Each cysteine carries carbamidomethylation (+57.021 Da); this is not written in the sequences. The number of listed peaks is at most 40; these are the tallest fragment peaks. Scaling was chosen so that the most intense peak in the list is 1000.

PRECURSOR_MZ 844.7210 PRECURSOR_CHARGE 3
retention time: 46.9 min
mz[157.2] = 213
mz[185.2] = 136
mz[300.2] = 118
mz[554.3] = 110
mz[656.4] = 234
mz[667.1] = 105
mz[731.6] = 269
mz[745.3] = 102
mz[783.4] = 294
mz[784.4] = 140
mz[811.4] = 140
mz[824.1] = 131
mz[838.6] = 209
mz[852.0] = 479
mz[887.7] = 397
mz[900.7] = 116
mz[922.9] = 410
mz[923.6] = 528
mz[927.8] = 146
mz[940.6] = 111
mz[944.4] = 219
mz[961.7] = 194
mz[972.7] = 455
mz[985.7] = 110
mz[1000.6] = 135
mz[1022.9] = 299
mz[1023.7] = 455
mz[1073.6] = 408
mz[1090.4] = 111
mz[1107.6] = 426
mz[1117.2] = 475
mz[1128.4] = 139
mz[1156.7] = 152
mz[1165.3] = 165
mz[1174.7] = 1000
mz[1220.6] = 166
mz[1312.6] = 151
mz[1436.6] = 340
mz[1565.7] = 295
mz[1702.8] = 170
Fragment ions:
ion	m/z
y5	656.4
y6 +K	784.4
y7 +C	944.4
y8 +Y	1107.6
y8 2+	554.3
y9 +I	1220.6
y11 +SE	1436.6
y12 +E	1565.7
y12 2+	783.4
y13 +H	1702.8
y13 2+	852.0
y14 2+ +A	887.7
y15 2+ +A	922.9
y16 2+ +V	972.7
y17 2+ +T	1022.9
y18 2+ +T	1073.6
y19 2+ +S	1117.2
y19 3+	745.3
y20 2+ +D	1174.7
b2 +AL	185.2
b3 +D	300.2
b13	1312.6
a2	157.2
Proposed peptide: ALDSTTVAAHESEIYCKTCYGR (confident, 99%)
Elemental formula: C106H166N30O38S2
Precursor mass error: -0.4 ppm
Explained intensity: 69%
Bond coverage: 15 of 21
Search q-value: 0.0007
From protein: Cysteine and glycine-rich protein 3 (CSRP3, A0A6J0SQ70)
Organism: Pogona vitticeps

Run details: The sample originates from Pogona vitticeps. The proteins were cleaved with trypsin. The spectra were recorded on Orbitrap Fusion Lumos. Low-resolution MS/MS; allow 0.5 m/z on fragment masses.